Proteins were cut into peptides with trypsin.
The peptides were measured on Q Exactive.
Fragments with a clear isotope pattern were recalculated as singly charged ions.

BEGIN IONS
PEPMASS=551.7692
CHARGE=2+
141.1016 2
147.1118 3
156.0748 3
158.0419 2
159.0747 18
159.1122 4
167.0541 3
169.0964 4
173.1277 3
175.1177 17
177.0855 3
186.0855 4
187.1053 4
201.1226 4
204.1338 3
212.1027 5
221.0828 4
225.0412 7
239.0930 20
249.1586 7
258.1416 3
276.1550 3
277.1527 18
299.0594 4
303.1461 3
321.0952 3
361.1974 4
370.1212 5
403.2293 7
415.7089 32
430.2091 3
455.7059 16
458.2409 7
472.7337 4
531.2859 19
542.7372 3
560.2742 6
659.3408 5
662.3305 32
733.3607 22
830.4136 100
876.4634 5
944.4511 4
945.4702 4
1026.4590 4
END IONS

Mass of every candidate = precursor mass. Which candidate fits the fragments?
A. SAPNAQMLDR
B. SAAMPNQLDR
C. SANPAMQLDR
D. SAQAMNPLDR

SANPAMQLDR, candidate C.

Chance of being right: 99%
Annotated peaks: 175.1177 is y1 | 403.2293 is y3 | 531.2859 is y4 | 662.3305 is y5 | 733.3607 is y6 | 830.4136 is y7 | 415.7089 is y7²⁺ | 944.4511 is y8 | 472.7337 is y8²⁺ | 159.0747 is b2 | 141.1016 is PA-CO internal | 169.0964 is PA internal | 186.0855 is AN internal | 212.1027 is NP internal